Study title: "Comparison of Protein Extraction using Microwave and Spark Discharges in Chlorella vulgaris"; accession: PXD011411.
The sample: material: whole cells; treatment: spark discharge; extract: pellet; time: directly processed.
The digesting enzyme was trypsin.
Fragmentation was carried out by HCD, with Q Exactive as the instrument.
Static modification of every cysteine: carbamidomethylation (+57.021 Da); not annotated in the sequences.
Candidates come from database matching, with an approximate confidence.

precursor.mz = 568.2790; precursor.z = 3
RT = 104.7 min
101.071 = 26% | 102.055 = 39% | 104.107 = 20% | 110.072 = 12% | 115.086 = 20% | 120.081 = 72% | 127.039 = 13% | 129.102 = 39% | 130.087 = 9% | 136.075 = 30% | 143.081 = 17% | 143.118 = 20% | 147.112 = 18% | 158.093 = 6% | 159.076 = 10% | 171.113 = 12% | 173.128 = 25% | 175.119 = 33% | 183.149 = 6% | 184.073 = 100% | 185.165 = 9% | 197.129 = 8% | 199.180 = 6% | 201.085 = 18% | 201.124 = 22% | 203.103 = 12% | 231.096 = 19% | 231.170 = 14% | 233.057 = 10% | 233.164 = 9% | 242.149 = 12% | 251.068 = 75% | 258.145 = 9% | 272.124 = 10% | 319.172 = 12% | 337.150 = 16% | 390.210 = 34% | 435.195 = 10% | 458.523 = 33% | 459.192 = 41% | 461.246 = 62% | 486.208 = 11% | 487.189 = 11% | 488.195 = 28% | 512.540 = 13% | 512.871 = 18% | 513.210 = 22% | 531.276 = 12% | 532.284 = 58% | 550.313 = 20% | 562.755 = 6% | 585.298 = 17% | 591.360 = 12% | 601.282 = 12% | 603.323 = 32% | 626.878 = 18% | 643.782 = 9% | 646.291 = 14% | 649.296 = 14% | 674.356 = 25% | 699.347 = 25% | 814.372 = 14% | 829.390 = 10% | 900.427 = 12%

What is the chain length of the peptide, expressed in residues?
Residues: 17.

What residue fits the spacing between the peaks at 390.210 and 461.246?
Gap 71.036: alanine (A), residue mass 71.037.

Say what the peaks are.
  175.119 y(1) +R
  319.172 y(3) +SG
  390.210 y(4) +A
  461.246 y(5) +A
  532.284 y(6) +A
  603.323 y(7) +A
  674.356 y(8) +A
  231.096 b(2) +TE
  601.282 b(5) +LQE
  829.390 b(7) +VE
  900.427 b(8) +A
  158.093 y(1)-NH3
  203.103 a(2)
  272.124 AEA internal
  101.071 Q immonium
  102.055 E immonium

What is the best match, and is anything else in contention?
* TELQEVEAEAAAAASGR (prob. 99%)

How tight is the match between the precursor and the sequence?
A theoretical m/z of 568.2796 puts the error at -1.0 ppm.

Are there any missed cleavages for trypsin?
Zero.

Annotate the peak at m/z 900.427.
Peak m/z 900.427 -> b(8): the first 8 residues (TELQEVEA), charge 1+.